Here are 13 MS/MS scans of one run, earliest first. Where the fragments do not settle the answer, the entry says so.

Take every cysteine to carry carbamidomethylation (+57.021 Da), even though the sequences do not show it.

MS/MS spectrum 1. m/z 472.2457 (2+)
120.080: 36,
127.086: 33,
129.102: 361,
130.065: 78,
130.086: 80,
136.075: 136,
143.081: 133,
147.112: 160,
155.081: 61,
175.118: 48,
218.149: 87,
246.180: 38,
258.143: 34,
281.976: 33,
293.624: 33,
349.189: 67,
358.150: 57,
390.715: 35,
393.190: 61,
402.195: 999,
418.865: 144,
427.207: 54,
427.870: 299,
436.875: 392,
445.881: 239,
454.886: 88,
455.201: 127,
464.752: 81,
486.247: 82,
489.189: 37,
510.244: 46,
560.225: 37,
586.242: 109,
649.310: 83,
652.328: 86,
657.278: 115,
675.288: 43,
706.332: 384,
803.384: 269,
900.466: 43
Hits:
1. YKETFQK [good, 90%]
Matched peaks:
120.080: immonium F
129.102: y1-H2O+
130.086: y1-NH3+
136.075: immonium Y
147.112: y1+
258.143: y2-NH3+
390.715: y6++
652.328: y5+
Apparently also in the isolation window: AAPGYHMAK, 2+, precursor 473.23. Ions: b2+ 143.081, y2+ 218.149, y3+ 349.189, y4+ 486.247, y5+ 649.310, y6+ 706.332, y7+ 803.384

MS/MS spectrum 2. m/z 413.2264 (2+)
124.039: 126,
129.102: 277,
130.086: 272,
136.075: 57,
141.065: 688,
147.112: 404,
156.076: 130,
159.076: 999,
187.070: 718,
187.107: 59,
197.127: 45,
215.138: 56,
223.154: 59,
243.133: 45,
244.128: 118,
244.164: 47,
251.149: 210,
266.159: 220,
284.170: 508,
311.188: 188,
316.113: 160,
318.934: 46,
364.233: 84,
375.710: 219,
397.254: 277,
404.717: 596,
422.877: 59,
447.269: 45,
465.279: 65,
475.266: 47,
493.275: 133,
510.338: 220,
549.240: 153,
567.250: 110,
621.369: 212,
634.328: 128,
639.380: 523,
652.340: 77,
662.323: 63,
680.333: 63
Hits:
1. GEEILHK [firm, 99%]
Matched peaks:
129.102: y1-H2O+
130.086: y1-NH3+
147.112: y1+
159.076: a2+
187.070: b2+
215.138: int(EI-CO)
223.154: int(LH-CO)
243.133: int(EI)
251.149: int(LH)
266.159: y2-H2O+
284.170: y2+
311.188: y5-H2O++
316.113: b3+
364.233: int(ILH)
375.710: y6-H2O++
397.254: y3+
493.275: int(EILH)
510.338: y4+
621.369: y5-H2O+
639.380: y5+

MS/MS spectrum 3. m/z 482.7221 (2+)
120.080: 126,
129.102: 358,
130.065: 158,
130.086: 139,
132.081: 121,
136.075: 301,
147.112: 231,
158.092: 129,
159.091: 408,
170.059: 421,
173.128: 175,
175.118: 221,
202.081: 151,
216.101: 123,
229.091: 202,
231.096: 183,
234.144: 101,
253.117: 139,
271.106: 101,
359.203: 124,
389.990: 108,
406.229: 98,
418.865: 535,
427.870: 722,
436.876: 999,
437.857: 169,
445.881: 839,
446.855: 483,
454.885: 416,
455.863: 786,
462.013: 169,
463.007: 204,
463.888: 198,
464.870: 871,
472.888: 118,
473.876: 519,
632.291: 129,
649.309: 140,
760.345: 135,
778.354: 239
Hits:
1. WEQDTASK [good, 90%]
Matched peaks:
129.102: y1-H2O+
130.086: y1-NH3+
147.112: y1+
159.091: immonium W
234.144: y2+
406.229: y4+
632.291: y6-NH3+
649.309: y6+
760.345: y7-H2O+
778.354: y7+

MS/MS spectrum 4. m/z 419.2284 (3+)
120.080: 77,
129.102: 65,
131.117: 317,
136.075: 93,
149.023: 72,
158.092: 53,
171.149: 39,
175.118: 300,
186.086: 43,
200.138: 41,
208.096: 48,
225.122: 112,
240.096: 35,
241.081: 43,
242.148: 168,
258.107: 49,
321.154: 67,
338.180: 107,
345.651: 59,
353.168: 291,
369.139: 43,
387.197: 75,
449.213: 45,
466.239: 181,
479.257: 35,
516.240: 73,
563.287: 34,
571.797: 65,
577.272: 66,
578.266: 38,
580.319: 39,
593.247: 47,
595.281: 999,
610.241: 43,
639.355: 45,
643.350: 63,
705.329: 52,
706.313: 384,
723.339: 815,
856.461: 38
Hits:
1. IGQTNVQKPDR [good, 90%]
Matched peaks:
158.092: y1-NH3+
175.118: y1+
387.197: y3+
479.257: y8++
563.287: y10-NH3++
571.797: y10++
643.350: y5+
856.461: y7+

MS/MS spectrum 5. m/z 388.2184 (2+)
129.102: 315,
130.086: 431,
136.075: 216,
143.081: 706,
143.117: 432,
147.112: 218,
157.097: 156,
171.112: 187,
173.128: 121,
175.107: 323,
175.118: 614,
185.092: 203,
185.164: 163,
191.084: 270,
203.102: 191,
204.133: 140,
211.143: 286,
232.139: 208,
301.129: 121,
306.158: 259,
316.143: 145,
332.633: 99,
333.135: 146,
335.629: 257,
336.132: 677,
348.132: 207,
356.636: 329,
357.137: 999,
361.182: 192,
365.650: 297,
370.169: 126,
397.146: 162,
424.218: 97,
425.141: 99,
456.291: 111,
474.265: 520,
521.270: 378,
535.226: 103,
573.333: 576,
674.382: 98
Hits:
1. TTVIEGR [firm, 99%]
Matched peaks:
175.107: a2+
175.118: y1+
185.092: b2-H2O+
203.102: b2+
232.139: y2+
361.182: y3+
474.265: y4+
573.333: y5+
674.382: y6+

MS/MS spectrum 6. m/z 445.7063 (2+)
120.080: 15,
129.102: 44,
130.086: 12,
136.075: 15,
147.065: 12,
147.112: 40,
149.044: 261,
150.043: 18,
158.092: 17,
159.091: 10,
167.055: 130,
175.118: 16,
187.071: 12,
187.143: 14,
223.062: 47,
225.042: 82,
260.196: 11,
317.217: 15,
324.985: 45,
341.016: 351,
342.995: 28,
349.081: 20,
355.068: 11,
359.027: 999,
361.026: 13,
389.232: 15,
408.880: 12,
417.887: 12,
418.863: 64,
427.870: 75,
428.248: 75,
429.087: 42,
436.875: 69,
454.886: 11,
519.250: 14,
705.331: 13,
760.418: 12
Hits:
1. NAWEQSR [good, 90%]
Matched peaks:
158.092: a2+
159.091: immonium W
175.118: y1+
519.250: y4+
705.331: y5+

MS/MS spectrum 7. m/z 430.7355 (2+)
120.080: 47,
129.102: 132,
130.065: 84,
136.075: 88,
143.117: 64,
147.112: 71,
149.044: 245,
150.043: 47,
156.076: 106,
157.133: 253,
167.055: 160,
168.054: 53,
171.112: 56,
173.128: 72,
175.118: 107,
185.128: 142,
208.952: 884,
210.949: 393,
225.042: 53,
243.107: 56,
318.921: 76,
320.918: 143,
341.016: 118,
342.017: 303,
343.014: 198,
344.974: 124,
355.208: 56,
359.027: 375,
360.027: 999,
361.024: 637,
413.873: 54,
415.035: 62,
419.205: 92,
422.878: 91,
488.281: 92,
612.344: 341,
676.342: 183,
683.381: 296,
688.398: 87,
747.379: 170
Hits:
1. IAGSLPM[Oxidation]R [good, 90%]
Matched peaks:
157.133: a2+
175.118: y1+
185.128: b2+
355.208: y3-CH4SO+
419.205: y3+
612.344: y6-CH4SO+
676.342: y6+
683.381: y7-CH4SO+
747.379: y7+

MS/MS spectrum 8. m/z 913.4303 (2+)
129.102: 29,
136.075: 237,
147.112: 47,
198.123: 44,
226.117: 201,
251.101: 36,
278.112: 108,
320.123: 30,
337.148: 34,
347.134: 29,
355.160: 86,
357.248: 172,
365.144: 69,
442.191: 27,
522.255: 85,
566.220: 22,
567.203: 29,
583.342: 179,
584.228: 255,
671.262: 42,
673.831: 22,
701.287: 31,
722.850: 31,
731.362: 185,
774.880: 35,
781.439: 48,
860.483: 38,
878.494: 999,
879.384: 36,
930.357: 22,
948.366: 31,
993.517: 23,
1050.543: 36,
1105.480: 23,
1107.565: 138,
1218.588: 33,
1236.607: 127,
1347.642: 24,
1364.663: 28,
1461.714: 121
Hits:
1. GGYSPQEGGDPPTPEPLK [firm, 99%]
Matched peaks:
129.102: y1-H2O+
136.075: immonium Y
147.112: y1+
198.123: int(PQ-CO)
226.117: int(PQ)
251.101: int(YS)
278.112: b3+
337.148: a4+
347.134: b4-H2O+
355.160: int(PQE)
357.248: y3+
365.144: b4+
442.191: int(SPQE)
522.255: int(PPTPE)
583.342: y5+
584.228: int(PQEGGD)
673.831: y13-H2O++
701.287: b7-H2O+
722.850: y14-NH3++
731.362: y14++
774.880: y15++
781.439: y7+
860.483: y8-H2O+
878.494: y8+
930.357: b10-H2O+
948.366: b10+
993.517: y9+
1050.543: y10+
1107.565: y11+
1218.588: y12-H2O+
1236.607: y12+
1347.642: y13-NH3+
1364.663: y13+
1461.714: y14+

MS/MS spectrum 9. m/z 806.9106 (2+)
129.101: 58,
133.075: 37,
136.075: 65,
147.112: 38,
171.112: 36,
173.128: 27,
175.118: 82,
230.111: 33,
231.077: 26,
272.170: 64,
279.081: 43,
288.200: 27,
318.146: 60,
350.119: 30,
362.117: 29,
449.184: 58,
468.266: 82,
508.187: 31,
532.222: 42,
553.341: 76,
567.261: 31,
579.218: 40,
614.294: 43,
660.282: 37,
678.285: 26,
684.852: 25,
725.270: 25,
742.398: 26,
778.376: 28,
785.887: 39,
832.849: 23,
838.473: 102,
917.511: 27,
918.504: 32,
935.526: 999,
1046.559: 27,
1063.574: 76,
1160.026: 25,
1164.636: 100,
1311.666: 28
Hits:
1. VAM[Oxidation]MTQPPSTPALPR [tentative, 55%]
2. VAMM[Oxidation]TQPPSTPALPR [tentative, 45%]
Matched peaks for the leading candidate:
171.112: b2+
175.118: y1+
230.111: int(TQ)
272.170: y2+
279.081: int(M[Oxidation]M)
318.146: b3+
350.119: int(AM[Oxidation]M)
449.184: b4+
468.266: y9++
508.187: int(M[Oxidation]MTQ)
532.222: b5-H2O+
553.341: y5+
614.294: b6-CH4SO+
660.282: b6-H2O+
678.285: b6+
838.473: y8+
917.511: y9-H2O+
918.504: y9-NH3+
935.526: y9+
1046.559: y10-NH3+
1063.574: y10+
1164.636: y11+

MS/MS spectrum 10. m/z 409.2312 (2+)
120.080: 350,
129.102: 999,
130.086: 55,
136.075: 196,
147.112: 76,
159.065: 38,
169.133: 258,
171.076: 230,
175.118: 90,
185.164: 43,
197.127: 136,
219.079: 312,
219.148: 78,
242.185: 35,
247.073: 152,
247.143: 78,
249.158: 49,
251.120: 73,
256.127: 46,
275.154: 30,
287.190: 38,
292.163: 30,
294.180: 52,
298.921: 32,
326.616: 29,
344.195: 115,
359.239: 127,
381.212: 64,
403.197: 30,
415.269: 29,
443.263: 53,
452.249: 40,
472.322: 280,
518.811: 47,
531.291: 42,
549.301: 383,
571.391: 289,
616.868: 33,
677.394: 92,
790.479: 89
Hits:
1. DMVLALR [good, 95%]
Matched peaks:
175.118: y1+
219.079: a2+
247.073: b2+
359.239: y3+
472.322: y4+
571.391: y5+
Apparently also in the isolation window: LYKPVFVLKPASFK, 4+, precursor 410.00. Ions: y1+ 147.112, y2+ 294.180, y3+ 381.212, y4+ 452.249, y5+ 549.301, y6+ 677.394, y7+ 790.479

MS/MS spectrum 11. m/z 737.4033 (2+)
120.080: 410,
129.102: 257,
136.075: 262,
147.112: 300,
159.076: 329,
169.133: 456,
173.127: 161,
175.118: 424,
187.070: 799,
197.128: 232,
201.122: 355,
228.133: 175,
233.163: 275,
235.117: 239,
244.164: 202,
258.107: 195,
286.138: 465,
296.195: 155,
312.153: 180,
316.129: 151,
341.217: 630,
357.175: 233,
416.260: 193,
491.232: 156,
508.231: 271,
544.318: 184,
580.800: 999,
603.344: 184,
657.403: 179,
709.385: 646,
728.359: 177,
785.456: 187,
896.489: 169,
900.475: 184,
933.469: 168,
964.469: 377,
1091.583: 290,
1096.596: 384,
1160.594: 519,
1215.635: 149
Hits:
1. ISIPVDM[Oxidation]VSINAAK [good, 90%]
Matched peaks:
129.102: y1-H2O+
147.112: y1+
173.127: a2+
201.122: b2+
296.195: b3-H2O+
312.153: int(PVD)
580.800: y11++
603.344: y6+
900.475: y9-CH4SO+
964.469: y9+
1096.596: y11-CH4SO+
1160.594: y11+
Apparently also in the isolation window: DAVAGEVVAAPHPWVPPSSPPK, 3+, precursor 736.72. Ions: b2+ 187.070, y2+ 244.164, b3+ 286.138, y3+ 341.217, b4+ 357.175, y7+ 709.385, y10+ 1091.583

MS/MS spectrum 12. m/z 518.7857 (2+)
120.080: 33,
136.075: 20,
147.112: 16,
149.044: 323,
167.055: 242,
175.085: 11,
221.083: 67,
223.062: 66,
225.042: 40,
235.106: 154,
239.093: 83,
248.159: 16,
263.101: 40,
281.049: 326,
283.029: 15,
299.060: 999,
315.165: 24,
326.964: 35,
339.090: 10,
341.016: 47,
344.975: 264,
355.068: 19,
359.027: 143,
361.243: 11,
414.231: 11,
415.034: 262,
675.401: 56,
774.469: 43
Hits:
1. DFVSNLLTK [good, 90%]
Matched peaks:
120.080: immonium F
147.112: y1+
235.106: a2+
248.159: y2+
263.101: b2+
361.243: y3+
675.401: y6+
774.469: y7+

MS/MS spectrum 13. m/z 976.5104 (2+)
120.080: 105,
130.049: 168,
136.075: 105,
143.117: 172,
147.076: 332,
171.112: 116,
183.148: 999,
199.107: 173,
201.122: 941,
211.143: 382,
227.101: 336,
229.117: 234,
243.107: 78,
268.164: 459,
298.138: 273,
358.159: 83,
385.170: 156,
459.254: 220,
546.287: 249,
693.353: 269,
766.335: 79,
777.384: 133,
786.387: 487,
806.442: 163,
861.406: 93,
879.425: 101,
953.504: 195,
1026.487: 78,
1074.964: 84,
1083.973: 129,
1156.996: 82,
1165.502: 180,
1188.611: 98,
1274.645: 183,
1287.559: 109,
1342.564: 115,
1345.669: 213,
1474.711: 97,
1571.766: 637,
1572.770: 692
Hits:
1. AVPIPEASSFFIFSPTNK [firm, 99%]
Matched peaks:
120.080: immonium F
143.117: a2+
171.112: b2+
268.164: b3+
298.138: int(PEA)
385.170: int(PEAS)
459.254: y4+
546.287: y5+
693.353: y6+
777.384: y14-H2O++
786.387: y14++
806.442: y7+
953.504: y8+
1274.645: y11+
1345.669: y12+
1474.711: y13+
1571.766: y14+
1572.770: y14+ 13C

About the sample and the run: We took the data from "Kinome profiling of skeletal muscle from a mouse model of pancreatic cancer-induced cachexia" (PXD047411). The sample under study is from Mus musculus. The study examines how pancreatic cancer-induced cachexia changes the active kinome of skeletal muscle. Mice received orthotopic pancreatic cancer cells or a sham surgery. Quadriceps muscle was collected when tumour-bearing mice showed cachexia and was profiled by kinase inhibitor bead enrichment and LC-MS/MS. Quadriceps lysate (1 mg protein) enriched on multiplexed kinase inhibitor beads, then reduced, alkylated and digested with trypsin; C18 cleanup; nanoLC C18 120-min gradient; Orbitrap data-dependent acquisition with HCD. Recorded for this sample: strain: C57BL/6J; material: quadriceps muscle; extract: multiplexed kinase inhibitor bead enrichment. Digest: trypsin. Instrument: Q Exactive HF, HCD.